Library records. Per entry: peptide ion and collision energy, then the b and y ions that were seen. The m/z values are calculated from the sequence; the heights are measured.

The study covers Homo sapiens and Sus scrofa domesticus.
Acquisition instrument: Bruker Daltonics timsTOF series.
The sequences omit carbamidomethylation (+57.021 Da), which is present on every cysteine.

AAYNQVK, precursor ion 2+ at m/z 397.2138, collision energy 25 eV
peak 246.1812 82 "y(2)" | peak 306.1448 25 "b(3)" | peak 374.2398 71 "y(3)" | peak 488.2827 69 "y(4)" | peak 651.3461 78 "y(5)" | peak 722.3832 100 "y(6)"

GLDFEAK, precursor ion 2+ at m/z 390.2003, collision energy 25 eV
peak 218.1499 30 "y(2)" | peak 286.1397 42 "b(3)" | peak 347.1925 22 "y(3)" | peak 494.2609 69 "y(4)" | peak 609.2878 100 "y(5)" | peak 722.3719 17 "y(6)"

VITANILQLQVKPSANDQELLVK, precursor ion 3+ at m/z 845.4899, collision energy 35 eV
peak 213.1598 56 "b(2)" | peak 499.2875 80 "b(5)" | peak 607.3248 84 "y(11)²⁺" | peak 612.3715 78 "b(6)" | peak 671.3723 79 "y(12)²⁺" | peak 841.4778 73 "y(15)²⁺" | peak 853.5142 55 "b(8)" | peak 905.5071 86 "y(16)²⁺" | peak 962.0491 37 "y(17)²⁺" | peak 966.5983 39 "b(9)" |
peak 967.5389 80 "b(18)²⁺" | peak 1018.5911 92 "y(18)²⁺" | peak 1111.1312 48 "y(20)²⁺" | peak 1161.6550 100 "y(21)²⁺" | peak 1213.6423 67 "y(11)" | peak 1218.1970 35 "y(22)²⁺"

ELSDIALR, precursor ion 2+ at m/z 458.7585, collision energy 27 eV
peak 359.2401 78 "y(3)" | peak 472.3242 59 "y(4)" | peak 558.2770 28 "b(5)" | peak 587.3511 64 "y(5)" | peak 674.3832 100 "y(6)" | peak 787.4672 33 "y(7)"

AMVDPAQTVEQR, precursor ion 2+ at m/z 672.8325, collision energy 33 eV
peak 302.1533 45 "b(3)" | peak 303.1775 77 "y(2)" | peak 417.1802 69 "b(4)" | peak 432.2201 27 "y(3)" | peak 531.2885 53 "y(4)" | peak 585.2701 73 "b(6)" | peak 632.3362 36 "y(5)" | peak 713.3287 44 "b(7)" | peak 760.3948 42 "y(6)" | peak 814.3763 20 "b(8)" |
peak 831.4319 53 "y(7)" | peak 928.4847 100 "y(8)" | peak 1043.5116 60 "y(9)" | peak 1142.5801 14 "y(10)"

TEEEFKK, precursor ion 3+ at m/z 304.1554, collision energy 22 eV
peak 275.2078 49 "y(2)" | peak 405.2056 69 "y(6)²⁺" | peak 422.2762 51 "y(3)" | peak 551.3188 100 "y(4)" | peak 680.3614 43 "y(5)"

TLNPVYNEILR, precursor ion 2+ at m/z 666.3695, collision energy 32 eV
peak 215.1390 75 "b(2)" | peak 288.2030 94 "y(2)" | peak 329.1819 100 "b(3)" | peak 530.3297 52 "y(4)" | peak 807.4359 71 "y(6)" | peak 906.5043 90 "y(7)" | peak 931.4520 58 "b(8)" | peak 1003.5571 9 "y(8)" | peak 1117.6000 50 "y(9)"

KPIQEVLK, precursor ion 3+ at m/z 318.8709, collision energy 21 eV
peak 226.1550 5 "b(2)" | peak 260.1969 60 "y(2)" | peak 339.2391 100 "b(3)" | peak 359.2653 22 "y(3)" | peak 467.2976 39 "b(4)" | peak 488.3079 12 "y(4)" | peak 596.3402 37 "b(5)" | peak 616.3665 24 "y(5)" | peak 729.4505 13 "y(6)"